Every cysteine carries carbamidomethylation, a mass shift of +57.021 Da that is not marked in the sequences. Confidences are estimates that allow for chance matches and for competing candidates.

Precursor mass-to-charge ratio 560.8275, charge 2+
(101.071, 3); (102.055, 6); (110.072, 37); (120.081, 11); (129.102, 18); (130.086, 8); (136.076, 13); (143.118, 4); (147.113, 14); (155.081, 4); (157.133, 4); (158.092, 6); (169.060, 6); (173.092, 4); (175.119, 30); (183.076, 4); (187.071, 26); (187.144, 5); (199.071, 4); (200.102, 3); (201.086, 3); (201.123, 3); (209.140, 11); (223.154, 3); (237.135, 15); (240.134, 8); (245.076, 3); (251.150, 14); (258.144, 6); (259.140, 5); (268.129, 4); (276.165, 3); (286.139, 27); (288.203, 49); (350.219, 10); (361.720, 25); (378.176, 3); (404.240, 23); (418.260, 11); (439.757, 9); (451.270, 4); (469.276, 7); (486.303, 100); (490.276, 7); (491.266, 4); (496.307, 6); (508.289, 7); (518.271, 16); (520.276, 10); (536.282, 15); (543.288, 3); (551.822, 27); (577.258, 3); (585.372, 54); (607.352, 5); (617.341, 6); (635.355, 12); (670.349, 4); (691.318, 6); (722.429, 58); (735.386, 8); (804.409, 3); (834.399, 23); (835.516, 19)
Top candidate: EGVLHVPITR (99%)
Modifications: none | Calculated monoisotopic mass: 1119.6400 Da | Explained intensity: 68% | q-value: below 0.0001 | Taxon: Homo sapiens | Order taken from the database: P7-I8
Peak annotations:
(101.071, 3) <?>; (102.055, 6) <a(1)>; (110.072, 37) <Imm-H>; (120.081, 11) <?>; (129.102, 18) <?>; (130.086, 8) <?>; (136.076, 13) <?>; (143.118, 4) <?>; (147.113, 14) <?>; (155.081, 4) <?>; (157.133, 4) <?>; (158.092, 6) <y(1)-NH3>; (169.060, 6) <b(2)-H2O>; (173.092, 4) <?>; (175.119, 30) <y(1)>; (183.076, 4) <?>; (187.071, 26) <b(2)>; (187.144, 5) <?>; (199.071, 4) <?>; (200.102, 3) <?>; (201.086, 3) <?>; (201.123, 3) <?>; (209.140, 11) <int. HV-CO>; (223.154, 3) <int. LH-CO>; (237.135, 15) <int. HV>; (240.134, 8) <?>; (245.076, 3) <?>; (251.150, 14) <int. LH>; (258.144, 6) <a(3)>; (259.140, 5) <y(2)-NH3>; (268.129, 4) <b(3)-H2O>; (276.165, 3) <y(2)>; (286.139, 27) <b(3)>; (288.203, 49) <?>; (350.219, 10) <int. VLH>; (361.720, 25) <y(6)++>; (378.176, 3) <?>; (404.240, 23) <?>; (418.260, 11) <y(7)++>; (439.757, 9) <?>; (451.270, 4) <?>; (469.276, 7) <y(4)-NH3>; (486.303, 100) <y(4)>; (490.276, 7) <?>; (491.266, 4) <?>; (496.307, 6) <y(9)++>; (508.289, 7) <a(5)>; (518.271, 16) <b(5)-H2O>; (520.276, 10) <?>; (536.282, 15) <b(5)>; (543.288, 3) <?>; (551.822, 27) <precursor-H2O++>; (577.258, 3) <?>; (585.372, 54) <y(5)>; (607.352, 5) <a(6)>; (617.341, 6) <b(6)-H2O>; (635.355, 12) <b(6)>; (670.349, 4) <?>; (691.318, 6) <?>; (722.429, 58) <y(6)>; (735.386, 8) <?>; (804.409, 3) <?>; (834.399, 23) <?>; (835.516, 19) <y(7)>

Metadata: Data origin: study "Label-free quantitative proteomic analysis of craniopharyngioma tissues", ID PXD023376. Sample species: Homo sapiens. The sample: material: tumor tissue; clinical group: adamantinomatous craniopharyngioma. Enzymatic digestion was performed using trypsin. The instrument was Q Exactive Plus, and the fragmentation method was HCD.